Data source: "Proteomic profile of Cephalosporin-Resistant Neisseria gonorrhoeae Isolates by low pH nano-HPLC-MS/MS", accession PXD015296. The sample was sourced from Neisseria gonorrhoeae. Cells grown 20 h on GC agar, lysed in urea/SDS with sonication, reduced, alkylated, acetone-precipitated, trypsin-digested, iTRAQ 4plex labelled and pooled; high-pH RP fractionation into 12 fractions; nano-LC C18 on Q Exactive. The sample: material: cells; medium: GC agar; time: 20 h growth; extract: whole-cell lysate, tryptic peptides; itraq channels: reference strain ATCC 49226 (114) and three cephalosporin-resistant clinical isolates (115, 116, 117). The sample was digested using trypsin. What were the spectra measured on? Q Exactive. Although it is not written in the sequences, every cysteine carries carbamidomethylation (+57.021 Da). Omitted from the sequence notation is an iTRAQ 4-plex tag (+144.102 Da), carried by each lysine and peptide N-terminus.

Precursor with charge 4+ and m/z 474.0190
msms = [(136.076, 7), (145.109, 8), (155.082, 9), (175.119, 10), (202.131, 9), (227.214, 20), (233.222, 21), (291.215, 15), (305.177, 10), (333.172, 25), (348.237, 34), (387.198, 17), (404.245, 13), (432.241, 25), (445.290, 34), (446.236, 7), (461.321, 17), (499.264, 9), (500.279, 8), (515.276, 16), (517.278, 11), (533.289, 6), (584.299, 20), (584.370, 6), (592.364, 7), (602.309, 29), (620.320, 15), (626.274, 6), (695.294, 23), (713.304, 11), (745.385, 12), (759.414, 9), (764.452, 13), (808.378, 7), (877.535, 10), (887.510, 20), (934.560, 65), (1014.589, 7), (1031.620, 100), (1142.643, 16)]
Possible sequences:
* GMVTSIEPGLYRPGK: secure
Modified residues: only the fixed ones
Calculated monoisotopic mass: 1892.0433 Da
Error: +1.9 ppm
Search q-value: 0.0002
Order not fixed by the main ion series: I6-E7, Y11-R12
Peak annotations: 136.076 (imm. Y) | 145.109 (tag ion) | 155.082 (internal PG) | 202.131 (b(1)) | 291.215 (y(1)) | 305.177 (a(2)) | 333.172 (b(2)) | 348.237 (y(2)) | 404.245 (a(3)) | 432.241 (b(3)) | 445.290 (y(3)) | 515.276 (b(4)-H2O) | 533.289 (b(4)) | 584.370 (y(4)-NH3) | 602.309 (b(5)-H2O) | 620.320 (b(5)) | 764.452 (y(5)) | 877.535 (y(6)) | 934.560 (y(7)) | 1014.589 (y(8)-NH3) | 1031.620 (y(8)) | 1142.643 (y(9)-H2O)
Likely also present: VDSALDATLPDR, 3+, precursor 472.92. Ions: 175.119 (y(1)) | 387.198 (y(3)) | 446.236 (b(3)) | 517.278 (b(4)) | 745.385 (b(6))